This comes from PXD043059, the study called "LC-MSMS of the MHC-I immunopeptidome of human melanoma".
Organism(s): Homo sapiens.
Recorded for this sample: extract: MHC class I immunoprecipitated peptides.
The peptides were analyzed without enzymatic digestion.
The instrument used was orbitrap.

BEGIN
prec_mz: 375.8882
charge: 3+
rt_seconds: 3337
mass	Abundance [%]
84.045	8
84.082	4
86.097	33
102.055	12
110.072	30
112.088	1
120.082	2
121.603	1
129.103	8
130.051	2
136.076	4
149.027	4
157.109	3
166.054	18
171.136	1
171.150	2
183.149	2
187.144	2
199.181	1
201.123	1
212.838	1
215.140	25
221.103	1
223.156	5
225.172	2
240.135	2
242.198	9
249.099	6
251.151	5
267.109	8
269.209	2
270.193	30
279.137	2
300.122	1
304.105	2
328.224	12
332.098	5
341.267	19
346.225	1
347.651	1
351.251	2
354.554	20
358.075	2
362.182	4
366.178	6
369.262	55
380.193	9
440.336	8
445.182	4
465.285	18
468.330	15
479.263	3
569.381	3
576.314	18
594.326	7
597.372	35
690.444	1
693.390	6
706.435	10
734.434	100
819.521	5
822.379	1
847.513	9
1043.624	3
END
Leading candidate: RIVVEHIIM[+15.9949] [99%]
Modifications: oxidation on M9
Calculated mass: 1124.6376 Da
Precursor mass error: +4.6 ppm
Share of listed intensity explained: 86%
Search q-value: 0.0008
Organism: Homo sapiens
Order not shown by the fragments: R1-I2
Labelled peaks:
m/z 166.054: y1
m/z 279.137: y2
m/z 270.193: b2
m/z 369.262: b3
m/z 468.330: b4
m/z 597.372: b5
m/z 734.434: b6
m/z 847.513: b7
m/z 215.140: y2-CH4SO
m/z 328.224: y3-CH4SO
m/z 465.285: y4-CH4SO
m/z 594.326: y5-CH4SO
m/z 693.390: y6-CH4SO
m/z 351.251: b3-H2O
m/z 242.198: a2
m/z 341.267: a3
m/z 440.336: a4
m/z 569.381: a5
m/z 706.435: a6
m/z 819.521: a7
m/z 354.554: precursor-CH4SO+++
m/z 223.156: int HI-CO
m/z 249.099: int EH-H2O
m/z 251.151: int HI
m/z 267.109: int EH
m/z 362.182: int EHI-H2O
m/z 366.178: int VEH
m/z 380.193: int EHI
m/z 479.263: int VEHI
m/z 84.045: Imm-E-H2O
m/z 86.097: Imm-L/I
m/z 102.055: Imm-E
m/z 110.072: Imm-H
m/z 112.088: Imm-R-NH3